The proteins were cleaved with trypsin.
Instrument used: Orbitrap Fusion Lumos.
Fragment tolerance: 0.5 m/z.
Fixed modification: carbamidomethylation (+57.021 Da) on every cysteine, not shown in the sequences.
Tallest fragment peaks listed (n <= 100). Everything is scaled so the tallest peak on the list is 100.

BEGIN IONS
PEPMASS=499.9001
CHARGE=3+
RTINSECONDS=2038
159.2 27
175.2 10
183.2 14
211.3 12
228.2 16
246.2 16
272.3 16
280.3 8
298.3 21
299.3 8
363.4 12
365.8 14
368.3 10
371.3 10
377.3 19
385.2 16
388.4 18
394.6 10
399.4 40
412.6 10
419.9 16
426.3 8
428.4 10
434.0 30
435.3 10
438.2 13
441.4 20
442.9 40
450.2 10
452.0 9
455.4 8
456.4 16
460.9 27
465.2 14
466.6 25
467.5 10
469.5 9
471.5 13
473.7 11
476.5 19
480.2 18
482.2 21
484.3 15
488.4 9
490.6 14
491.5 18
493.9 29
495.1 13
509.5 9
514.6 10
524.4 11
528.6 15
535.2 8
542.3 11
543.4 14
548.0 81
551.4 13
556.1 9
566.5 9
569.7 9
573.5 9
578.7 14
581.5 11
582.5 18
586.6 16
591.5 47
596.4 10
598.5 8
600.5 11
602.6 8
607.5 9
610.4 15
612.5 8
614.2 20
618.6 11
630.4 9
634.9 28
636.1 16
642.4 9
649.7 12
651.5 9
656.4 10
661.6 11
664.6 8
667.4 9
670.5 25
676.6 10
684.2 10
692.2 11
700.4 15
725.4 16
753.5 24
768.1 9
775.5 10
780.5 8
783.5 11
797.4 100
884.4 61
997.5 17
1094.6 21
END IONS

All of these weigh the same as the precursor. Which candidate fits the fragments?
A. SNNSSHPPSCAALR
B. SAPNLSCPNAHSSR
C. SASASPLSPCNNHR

SASASPLSPCNNHR, choice C. The number of matched b and y ions is 4 for A, 6 for B and 15 for C.

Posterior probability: 99%
Assignments:
  175.2 y1
  426.3 y3
  700.4 y5
  797.4 y6
  399.4 y6++
  884.4 y7
  442.9 y7++
  997.5 y8
  1094.6 y9
  548.0 y9++
  591.5 y10++
  670.5 y12++
  159.2 b2
  246.2 b3
  228.2 b3-H2O